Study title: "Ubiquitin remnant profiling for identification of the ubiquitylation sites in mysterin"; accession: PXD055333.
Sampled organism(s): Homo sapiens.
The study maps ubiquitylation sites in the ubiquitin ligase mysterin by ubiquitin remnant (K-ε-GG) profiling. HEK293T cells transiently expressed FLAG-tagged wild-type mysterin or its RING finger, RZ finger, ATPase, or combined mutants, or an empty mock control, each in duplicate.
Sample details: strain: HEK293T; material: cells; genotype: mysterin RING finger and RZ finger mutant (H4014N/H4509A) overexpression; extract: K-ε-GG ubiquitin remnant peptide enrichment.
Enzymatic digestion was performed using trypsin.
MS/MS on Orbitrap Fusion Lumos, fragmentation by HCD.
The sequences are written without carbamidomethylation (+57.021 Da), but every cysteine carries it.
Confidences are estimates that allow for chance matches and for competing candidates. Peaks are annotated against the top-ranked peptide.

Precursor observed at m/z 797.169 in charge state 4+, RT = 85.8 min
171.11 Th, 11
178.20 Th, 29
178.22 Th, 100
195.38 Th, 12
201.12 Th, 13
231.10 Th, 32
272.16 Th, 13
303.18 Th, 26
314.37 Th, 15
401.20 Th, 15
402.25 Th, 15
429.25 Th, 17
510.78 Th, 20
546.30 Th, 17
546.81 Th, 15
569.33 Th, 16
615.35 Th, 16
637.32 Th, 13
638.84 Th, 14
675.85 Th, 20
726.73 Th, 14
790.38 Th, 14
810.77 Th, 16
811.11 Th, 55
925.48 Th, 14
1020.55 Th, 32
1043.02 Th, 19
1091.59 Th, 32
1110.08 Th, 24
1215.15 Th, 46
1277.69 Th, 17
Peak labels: y3 = 303.18, y4 = 402.25, y6 = 615.35, y7++ = 429.25, y8 = 1020.55, y8++ = 510.78, y9 = 1091.59, y9++ = 546.30, y11 = 1277.69, y19++ = 1110.08, y21++ = 1215.15, b2 = 171.11, b3 = 272.16, b4 = 401.20, int(VT) = 201.12, int(TE) = 231.10
Putative peptide: AVTELNEPLSNEDRNLLSVAYK(+114.04)NVVGAR - probable, 90%
Formula: C136H225N41O47
Intensity explained: 49%
Cleavages seen: 12 of 27
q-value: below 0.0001
Order not fixed by the main ion series: A1-V2, L5-E7, P8-L9, S10-L17, S18-V19, N23-V24, G26-R28